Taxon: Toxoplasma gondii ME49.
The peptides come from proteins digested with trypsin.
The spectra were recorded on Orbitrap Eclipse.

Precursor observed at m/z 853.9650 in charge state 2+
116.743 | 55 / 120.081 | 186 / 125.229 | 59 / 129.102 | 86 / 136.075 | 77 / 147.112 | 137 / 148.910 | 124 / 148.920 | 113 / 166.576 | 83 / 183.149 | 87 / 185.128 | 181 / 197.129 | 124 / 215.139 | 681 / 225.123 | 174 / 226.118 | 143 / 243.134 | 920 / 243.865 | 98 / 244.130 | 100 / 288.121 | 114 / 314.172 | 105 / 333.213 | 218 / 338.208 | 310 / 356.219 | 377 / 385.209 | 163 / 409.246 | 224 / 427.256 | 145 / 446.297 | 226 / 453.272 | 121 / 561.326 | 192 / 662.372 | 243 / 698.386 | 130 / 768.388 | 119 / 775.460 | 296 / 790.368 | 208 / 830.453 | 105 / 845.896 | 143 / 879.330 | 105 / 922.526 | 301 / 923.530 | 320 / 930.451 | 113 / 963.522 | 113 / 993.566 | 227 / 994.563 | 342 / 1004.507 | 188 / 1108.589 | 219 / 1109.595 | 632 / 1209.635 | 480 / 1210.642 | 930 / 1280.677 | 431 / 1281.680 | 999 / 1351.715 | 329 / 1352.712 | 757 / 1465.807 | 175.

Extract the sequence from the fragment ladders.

The precursor has m/z 853.9650 and charge 2+, which gives a neutral mass of 1705.915 Da.

y series, read from the C-terminus, beginning at water plus a proton (19.018):
y1 147.112: +128.094 = K
y3 333.213: +186.101 = a gap that fits S + V (order open)
y4 446.297: +113.084 = L/I
y5 561.326: +115.029 = D
y6 662.372: +101.046 = T
y7 775.460: +113.088 = L/I
y8 922.526: +147.066 = F
y9 993.566: +71.040 = A
y10 1108.589: +115.023 = D
y11 1209.635: +101.046 = T
y12 1280.677: +71.042 = A
y13 1351.715: +71.038 = A
Last y ion to whole peptide (MH+): 355.21 = a gap, left open

The b ladder begins at 1.007 (a proton) and is read from the N-terminus:
b2 243.134: +242.127 = a gap that fits E + L/I, or K + N (order open)
b3 356.219: +113.085 = L/I
b4 427.256: +71.037 = A

What the steps support is [gap 242.127]LAATDAFLTDL[gap 186.101]K; they leave the rest open. Each L may be isoleucine.

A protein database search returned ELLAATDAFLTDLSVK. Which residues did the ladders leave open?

The gap of 242.127 is EL, calculated 242.127.
The gap of 186.101 is SV, calculated 186.100.
Whole peptide: calculated 1705.914 Da, measured 1705.915.

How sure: very strong
Fragment annotation: 120.081 F immonium, 129.102 y1-H2O, 147.112 y1, 185.128 LA internal, 215.139 a2, 225.123 b2-H2O, 226.118 AAT-H2O internal, 243.134 b2, 244.130 AAT internal, 288.121 ATD internal, 333.213 y3, 338.208 b3-H2O, 356.219 b3, 409.246 b4-H2O, 427.256 b4, 446.297 y4, 561.326 y5, 662.372 y6, 775.460 y7, 922.526 y8, 923.530 y8 isotope, 993.566 y9, 1108.589 y10, 1209.635 y11, 1280.677 y12, 1351.715 y13